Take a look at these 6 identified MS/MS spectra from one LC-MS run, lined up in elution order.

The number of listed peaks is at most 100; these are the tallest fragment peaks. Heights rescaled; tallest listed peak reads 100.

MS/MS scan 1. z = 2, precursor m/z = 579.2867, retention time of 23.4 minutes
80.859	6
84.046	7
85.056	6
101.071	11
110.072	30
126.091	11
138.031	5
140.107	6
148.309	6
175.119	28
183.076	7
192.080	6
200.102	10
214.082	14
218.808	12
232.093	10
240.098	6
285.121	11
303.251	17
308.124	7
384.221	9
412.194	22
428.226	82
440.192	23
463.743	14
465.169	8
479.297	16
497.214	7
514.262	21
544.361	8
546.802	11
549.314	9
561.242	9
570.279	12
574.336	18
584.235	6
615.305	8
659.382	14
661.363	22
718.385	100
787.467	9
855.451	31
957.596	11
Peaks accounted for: y1 +R = 175.119, y5 = 574.336, y6 +S = 661.363, y7 +G = 718.385, y8 +H = 855.451, y8 2+ = 428.226, y9 2+ +A = 463.743, b3 +SGS = 232.093, b5 +AH = 440.192, b6 +G = 497.214, b7 +S = 584.235, b3-H2O = 214.082, b4-H2O = 285.121, a5 = 412.194, precursor-H2O 2+ = 570.279, imm H = 110.072
Interpretation: SGSAHGSGK(+56.03)SAR
P(correct): 90%

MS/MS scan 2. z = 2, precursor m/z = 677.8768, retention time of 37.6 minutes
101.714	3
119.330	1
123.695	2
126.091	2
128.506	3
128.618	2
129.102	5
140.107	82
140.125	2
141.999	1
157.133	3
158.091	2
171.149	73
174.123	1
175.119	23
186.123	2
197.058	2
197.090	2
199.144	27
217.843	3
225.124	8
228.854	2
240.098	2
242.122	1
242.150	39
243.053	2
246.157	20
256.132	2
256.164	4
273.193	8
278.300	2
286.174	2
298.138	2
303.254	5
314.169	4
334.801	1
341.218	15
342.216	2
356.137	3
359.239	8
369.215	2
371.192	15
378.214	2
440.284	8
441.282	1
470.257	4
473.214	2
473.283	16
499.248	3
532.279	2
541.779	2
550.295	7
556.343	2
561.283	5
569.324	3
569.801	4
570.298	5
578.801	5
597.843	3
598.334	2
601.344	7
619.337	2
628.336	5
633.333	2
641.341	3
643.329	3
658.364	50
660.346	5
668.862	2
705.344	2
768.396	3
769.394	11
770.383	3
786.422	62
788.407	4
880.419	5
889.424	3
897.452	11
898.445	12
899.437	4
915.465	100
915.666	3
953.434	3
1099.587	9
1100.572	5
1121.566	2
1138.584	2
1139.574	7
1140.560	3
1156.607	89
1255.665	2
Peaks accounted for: y1 +R = 175.119, y2 +A = 246.157, y3 +L = 359.239, y4 +N = 473.283, y5 +Q = 601.344, y6 +G = 658.364, y7 +Q = 786.422, y8 +E = 915.465, y9 +K(+56.03) = 1099.587, y9 2+ = 550.295, y10 +G = 1156.607, y10 2+ = 578.801, y11 +V = 1255.665, y11 2+ = 628.336, b2 +VV = 199.144, b3 +G = 256.164, b4 +K(+56.03) = 440.284, b5 +E = 569.324, y1-NH3 = 158.091, y3-NH3 = 342.216, y6-NH3 = 641.341, y7-NH3 = 769.394, y8-H2O = 897.452, y8-NH3 = 898.445, y9-NH3 2+ = 541.779, y10-H2O = 1138.584, y10-NH3 = 1139.574, y10-H2O 2+ = 569.801, y10-NH3 2+ = 570.298, y11-H2O 2+ = 619.337, a2 = 171.149, precursor-H2O 2+ = 668.862, int GK(+56.03) = 242.150, int K(+56.03)E-CO = 286.174, int K(+56.03)E = 314.169, int VGK(+56.03) = 341.218, int GK(+56.03)E = 371.192, int GK(+56.03)EQ = 499.248
Interpretation: VVGK(+56.03)EQGQNLAR
P(correct): 90%

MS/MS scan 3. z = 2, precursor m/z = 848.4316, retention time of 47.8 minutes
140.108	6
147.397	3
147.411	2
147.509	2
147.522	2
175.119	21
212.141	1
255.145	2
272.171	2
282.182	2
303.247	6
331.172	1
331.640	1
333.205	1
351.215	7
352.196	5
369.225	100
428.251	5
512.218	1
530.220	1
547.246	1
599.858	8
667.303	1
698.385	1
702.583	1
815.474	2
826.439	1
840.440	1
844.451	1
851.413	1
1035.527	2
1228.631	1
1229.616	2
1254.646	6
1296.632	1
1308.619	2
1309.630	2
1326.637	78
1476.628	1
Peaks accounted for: y1 +R = 175.119, y2 +P = 272.171, y3 +P = 369.225, y7 = 851.413, y8 +K(+56.03) = 1035.527, b3 +SSR = 331.172, b5 +SE = 547.246, b7 +IK(+56.03) = 844.451, b11 = 1326.637, y2-NH3 = 255.145, y3-H2O = 351.215, y3-NH3 = 352.196, b5-NH3 = 530.220, b7-H2O = 826.439, b11-H2O = 1308.619, b11-H2O isotope = 1309.630
Interpretation: SSRSEIK(+56.03)GFYDPPR as its M+1 isotope
P(correct): 90%

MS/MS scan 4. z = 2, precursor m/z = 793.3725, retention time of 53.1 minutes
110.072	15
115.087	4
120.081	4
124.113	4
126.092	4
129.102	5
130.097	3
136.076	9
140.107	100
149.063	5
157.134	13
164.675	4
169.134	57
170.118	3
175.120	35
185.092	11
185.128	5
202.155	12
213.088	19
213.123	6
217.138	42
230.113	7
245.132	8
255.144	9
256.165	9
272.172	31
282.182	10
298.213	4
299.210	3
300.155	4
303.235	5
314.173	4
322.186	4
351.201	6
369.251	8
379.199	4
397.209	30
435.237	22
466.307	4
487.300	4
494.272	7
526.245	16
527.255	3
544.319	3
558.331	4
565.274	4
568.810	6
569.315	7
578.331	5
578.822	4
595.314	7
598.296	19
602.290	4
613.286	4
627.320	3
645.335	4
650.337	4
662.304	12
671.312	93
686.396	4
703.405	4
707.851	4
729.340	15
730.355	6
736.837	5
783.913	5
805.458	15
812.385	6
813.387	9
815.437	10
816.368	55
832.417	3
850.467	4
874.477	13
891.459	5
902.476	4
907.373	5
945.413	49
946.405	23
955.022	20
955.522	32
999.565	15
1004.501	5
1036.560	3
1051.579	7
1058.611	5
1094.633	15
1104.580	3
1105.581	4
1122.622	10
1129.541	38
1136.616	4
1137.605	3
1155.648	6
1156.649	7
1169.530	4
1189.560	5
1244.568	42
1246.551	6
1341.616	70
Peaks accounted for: y1 +R = 175.120, y2 +P = 272.172, y3 +Y = 435.237, y4 +Y = 598.296, y5 +M = 729.340, y6 +S = 816.368, y7 +E = 945.413, y8 +K(+56.03) = 1129.541, y8 2+ = 565.274, y9 +D = 1244.568, y10 +P = 1341.616, y10 2+ = 671.312, y11 2+ +M = 736.837, b2 +LM = 245.132, y2-NH3 = 255.144, y10-H2O 2+ = 662.304, a2 = 217.138, int PD-CO = 185.092, int PD = 213.088, int DK(+56.03) = 300.155, int K(+56.03)E = 314.173, int PDK(+56.03) = 397.209, int PDK(+56.03)ES = 613.286, imm Y = 136.076
Interpretation: LMPDK(+56.03)ESMYYPR
P(correct): 90%

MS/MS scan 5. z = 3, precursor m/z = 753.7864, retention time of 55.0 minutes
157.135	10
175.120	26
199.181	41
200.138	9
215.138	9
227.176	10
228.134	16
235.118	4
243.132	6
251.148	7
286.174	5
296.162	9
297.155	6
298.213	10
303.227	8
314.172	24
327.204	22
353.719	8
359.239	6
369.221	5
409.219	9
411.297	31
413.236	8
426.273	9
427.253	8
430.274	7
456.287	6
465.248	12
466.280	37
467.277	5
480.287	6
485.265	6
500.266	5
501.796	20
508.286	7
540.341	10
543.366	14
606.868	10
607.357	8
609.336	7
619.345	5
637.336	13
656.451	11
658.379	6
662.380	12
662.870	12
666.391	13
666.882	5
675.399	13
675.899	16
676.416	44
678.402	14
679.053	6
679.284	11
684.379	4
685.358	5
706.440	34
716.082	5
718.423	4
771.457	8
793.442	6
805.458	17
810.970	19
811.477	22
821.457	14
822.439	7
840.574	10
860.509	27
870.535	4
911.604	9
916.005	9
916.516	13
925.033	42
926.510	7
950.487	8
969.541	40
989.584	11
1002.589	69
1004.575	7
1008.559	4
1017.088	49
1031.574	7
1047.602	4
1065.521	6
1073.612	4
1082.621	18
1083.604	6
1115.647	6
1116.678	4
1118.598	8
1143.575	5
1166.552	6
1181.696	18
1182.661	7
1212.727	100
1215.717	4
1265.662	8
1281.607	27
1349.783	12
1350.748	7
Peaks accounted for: y1 +R = 175.120, y2 +K(+56.03) = 359.239, y5 +PHL = 706.440, y5 2+ = 353.719, y8 +PAQ = 1002.589, y8 2+ = 501.796, y10 +PL = 1212.727, y10 2+ = 606.868, y11 +H = 1349.783, y11 2+ = 675.399, y14 2+ +SAL = 810.970, y15 2+ +V = 860.509, y16 2+ +E = 925.033, y17 2+ +K(+56.03) = 1017.088, y18 2+ +L = 1073.612, b2 +LL = 227.176, b3 +K(+56.03) = 411.297, b4 +E = 540.341, y11-NH3 2+ = 666.882, y16-H2O 2+ = 916.005, y16-NH3 2+ = 916.516, y17-NH3 2+ = 1008.559, a2 = 199.181, int HP = 235.118, int K(+56.03)E-H2O = 296.162, int PAQ = 297.155, int LK(+56.03) = 298.213, int K(+56.03)E = 314.172, int SALH = 409.219, int LK(+56.03)E = 427.253, y11 2+ isotope = 675.899, y14 2+ isotope = 811.477
Interpretation: LLK(+56.03)EVSALHPLPAQPHLK(+56.03)R
P(correct): 90%

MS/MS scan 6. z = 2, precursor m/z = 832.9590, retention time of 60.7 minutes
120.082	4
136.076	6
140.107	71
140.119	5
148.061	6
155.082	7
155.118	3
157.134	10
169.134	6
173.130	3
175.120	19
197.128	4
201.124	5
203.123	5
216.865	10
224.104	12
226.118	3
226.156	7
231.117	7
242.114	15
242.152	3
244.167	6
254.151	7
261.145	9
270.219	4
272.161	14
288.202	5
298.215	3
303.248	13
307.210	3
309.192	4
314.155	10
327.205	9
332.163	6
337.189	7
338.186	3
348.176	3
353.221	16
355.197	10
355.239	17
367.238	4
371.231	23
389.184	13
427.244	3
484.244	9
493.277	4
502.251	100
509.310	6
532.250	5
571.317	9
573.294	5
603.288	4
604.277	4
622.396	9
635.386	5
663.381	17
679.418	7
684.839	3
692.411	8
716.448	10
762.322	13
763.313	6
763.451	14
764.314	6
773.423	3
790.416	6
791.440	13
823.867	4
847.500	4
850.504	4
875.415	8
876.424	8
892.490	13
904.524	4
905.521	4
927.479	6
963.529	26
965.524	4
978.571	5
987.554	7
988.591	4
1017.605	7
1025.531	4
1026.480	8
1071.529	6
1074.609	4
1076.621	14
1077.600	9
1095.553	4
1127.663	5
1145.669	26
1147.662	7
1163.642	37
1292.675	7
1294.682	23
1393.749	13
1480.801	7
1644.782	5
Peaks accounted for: y1 +R = 175.120, y2 +Y = 338.186, y4 +K(+56.03)L = 635.386, y5 +G = 692.411, y6 +A = 763.451, y7 +E = 892.490, y8 +A = 963.529, y9 +L = 1076.621, y10 +S = 1163.642, y11 +M = 1294.682, y12 +V = 1393.749, y13 +S = 1480.801, b2 +K(+56.03)S = 272.161, b3 +V = 371.231, b7 = 773.423, b2-H2O = 254.151, b3-H2O = 353.221, a1 = 157.134, a2 = 244.167, int MSL-H2O = 314.155, int MSL = 332.163, imm Y = 136.076
Interpretation: K(+56.03)SVMSLAEAGK(+56.03)LYR
P(correct): 90%

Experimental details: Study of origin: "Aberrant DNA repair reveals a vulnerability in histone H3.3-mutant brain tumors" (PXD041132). Sample organism: Homo sapiens. The sample: strain: U2OS; material: cells (histone gel bands from total extract). Proteins were digested with trypsin. The fragmentation method was HCD, and the measurements were made on Q Exactive HF.